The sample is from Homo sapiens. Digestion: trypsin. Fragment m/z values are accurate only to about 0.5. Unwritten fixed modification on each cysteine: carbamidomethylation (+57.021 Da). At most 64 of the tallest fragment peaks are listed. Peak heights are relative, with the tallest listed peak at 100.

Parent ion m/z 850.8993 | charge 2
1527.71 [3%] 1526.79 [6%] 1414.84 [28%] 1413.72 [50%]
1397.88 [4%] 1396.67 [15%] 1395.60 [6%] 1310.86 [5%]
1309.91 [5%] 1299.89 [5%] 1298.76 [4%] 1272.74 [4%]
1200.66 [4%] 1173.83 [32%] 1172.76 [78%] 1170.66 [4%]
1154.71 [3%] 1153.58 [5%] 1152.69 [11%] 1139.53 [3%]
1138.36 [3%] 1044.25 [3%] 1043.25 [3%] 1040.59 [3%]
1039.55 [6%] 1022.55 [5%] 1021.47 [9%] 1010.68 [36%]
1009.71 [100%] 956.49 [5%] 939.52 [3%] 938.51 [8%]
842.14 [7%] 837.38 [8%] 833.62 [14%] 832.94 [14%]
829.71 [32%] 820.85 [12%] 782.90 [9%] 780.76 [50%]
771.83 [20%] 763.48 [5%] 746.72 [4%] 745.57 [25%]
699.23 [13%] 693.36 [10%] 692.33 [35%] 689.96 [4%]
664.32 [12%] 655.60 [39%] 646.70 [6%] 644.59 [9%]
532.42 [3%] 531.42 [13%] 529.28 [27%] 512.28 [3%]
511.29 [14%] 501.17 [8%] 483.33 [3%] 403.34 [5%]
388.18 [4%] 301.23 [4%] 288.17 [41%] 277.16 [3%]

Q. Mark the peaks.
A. {"403.34": "y3", "531.42": "y4", "644.59": "y5", "745.57": "y6", "1009.71": "y8", "1172.76": "y9", "1309.91": "y10", "655.60": "y10^2", "699.23": "y11^2", "780.76": "y12^2", "529.28": "b4", "692.33": "b5", "956.49": "b7", "1170.66": "b9", "1298.76": "b10", "1413.72": "b11", "1526.79": "b12", "689.96": "y11-18^2", "511.29": "b4-18", "837.38": "b6-18", "938.51": "b7-18", "1039.55": "b8-18", "1152.69": "b9-18", "1395.60": "b11-18", "277.16": "a2", "664.32": "a5", "1396.67": "b11-17 or y11", "842.14": "precursor-18^2", "532.42": "y4 iso1", "693.36": "b5 iso1", "746.72": "y6 iso1", "939.52": "b7-18 iso1", "1010.68": "y8 iso1", "1040.59": "b8-18 iso1", "1153.58": "b9-18 iso1", "1173.83": "y9 iso1", "1310.86": "y10 iso1", "1414.84": "b11 iso1", "1527.71": "b12 iso1"}

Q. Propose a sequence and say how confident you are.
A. (+26.02)-DYSHYYTTIQDLR (prob. 85%)

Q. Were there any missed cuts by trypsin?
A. Count: 0.